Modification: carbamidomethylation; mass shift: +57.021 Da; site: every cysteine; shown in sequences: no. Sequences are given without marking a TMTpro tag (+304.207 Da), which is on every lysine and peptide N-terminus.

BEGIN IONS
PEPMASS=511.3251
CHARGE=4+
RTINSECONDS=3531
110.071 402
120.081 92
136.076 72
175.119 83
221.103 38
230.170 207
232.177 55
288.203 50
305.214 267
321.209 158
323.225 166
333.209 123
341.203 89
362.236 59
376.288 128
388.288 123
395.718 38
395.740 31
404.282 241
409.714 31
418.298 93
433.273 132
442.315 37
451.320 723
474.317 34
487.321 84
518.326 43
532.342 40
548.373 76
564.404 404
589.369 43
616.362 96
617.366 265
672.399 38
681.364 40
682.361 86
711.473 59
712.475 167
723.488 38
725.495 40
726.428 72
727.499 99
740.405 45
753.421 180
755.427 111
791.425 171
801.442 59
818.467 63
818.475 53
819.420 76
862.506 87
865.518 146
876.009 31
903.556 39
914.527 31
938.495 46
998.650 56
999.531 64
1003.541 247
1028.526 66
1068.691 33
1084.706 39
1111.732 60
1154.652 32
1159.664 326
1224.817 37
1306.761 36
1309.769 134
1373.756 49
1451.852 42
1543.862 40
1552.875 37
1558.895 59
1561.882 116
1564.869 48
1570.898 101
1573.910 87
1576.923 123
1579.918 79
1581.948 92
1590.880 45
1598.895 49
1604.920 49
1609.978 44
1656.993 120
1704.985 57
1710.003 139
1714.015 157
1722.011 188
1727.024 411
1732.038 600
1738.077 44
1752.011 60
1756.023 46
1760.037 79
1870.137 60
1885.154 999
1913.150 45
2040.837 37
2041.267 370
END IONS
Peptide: VREELIDKK (confidence 99%)
Precursor error: -0.2 ppm
Explained intensity: 17%
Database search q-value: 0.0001
From protein: Isoleucine--tRNA ligase, cytoplasmic (Iars1, Q8BU30)
Organism: Mus musculus
Residues whose order the peaks leave open: R2-E4
Fragment assignments: {"305.214": "intact tag", "376.288": "a1", "404.282": "b1", "442.315": "y2(2+)", "451.320": "y1", "672.399": "b3-NH3", "801.442": "b4-NH3", "818.467": "b4", "914.527": "b5-NH3", "998.650": "y3", "1111.732": "y4", "1159.664": "b7", "1224.817": "y5"}

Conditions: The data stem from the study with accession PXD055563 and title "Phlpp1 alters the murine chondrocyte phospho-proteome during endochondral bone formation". Sampled organism(s): Mus musculus. Conditions of this sample: material: chondrocytes; extract: total protein (unenriched); fraction: 08. Protease: trypsin. The data come from Orbitrap Fusion Lumos.